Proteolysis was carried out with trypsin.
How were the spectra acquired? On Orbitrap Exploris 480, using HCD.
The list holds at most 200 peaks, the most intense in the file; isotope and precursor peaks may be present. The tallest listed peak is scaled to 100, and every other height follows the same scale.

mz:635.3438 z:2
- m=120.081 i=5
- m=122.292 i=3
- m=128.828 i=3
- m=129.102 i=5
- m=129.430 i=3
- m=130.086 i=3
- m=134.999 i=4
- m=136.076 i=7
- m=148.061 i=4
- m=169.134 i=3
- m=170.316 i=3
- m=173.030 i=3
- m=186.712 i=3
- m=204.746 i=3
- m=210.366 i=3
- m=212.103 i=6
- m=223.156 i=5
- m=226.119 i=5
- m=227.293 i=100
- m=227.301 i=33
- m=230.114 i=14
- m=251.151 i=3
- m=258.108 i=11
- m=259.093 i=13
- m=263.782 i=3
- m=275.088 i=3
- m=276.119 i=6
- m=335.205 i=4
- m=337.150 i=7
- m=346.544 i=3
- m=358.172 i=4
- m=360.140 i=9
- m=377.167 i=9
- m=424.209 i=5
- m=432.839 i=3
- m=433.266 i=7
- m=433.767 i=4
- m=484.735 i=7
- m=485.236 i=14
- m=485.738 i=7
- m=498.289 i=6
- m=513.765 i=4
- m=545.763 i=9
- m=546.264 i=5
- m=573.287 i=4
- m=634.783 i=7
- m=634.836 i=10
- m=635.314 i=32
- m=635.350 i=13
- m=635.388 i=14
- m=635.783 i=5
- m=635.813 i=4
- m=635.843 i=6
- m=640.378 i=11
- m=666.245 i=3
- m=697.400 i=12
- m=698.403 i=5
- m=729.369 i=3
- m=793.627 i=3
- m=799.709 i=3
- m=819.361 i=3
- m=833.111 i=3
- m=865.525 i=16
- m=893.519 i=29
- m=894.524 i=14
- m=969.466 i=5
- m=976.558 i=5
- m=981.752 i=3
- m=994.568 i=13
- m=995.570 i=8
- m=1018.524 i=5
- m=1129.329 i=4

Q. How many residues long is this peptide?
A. It has 11 residues.

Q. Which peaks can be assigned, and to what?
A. 148.061 (y1), 258.108 (y2-H2O), 259.093 (y2-NH3), 276.119 (y2), 360.140 (y3-NH3), 377.167 (y3), 573.287 (y5), 640.378 (b5), 697.400 (b6), 698.403 (b6 13C), 865.525 (a8), 893.519 (b8), 894.524 (b8 13C), 976.558 (b9-H2O), 994.568 (b9), 995.570 (b9 13C)

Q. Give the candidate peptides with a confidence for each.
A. LREQLGPVTQE (99%)

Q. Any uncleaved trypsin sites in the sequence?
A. Cleavage was missed after R2, for a total of 1.

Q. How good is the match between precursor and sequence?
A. Theoretical m/z 635.3435; mass error +0.5 ppm.

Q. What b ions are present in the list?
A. b5, b6, b8 and b9.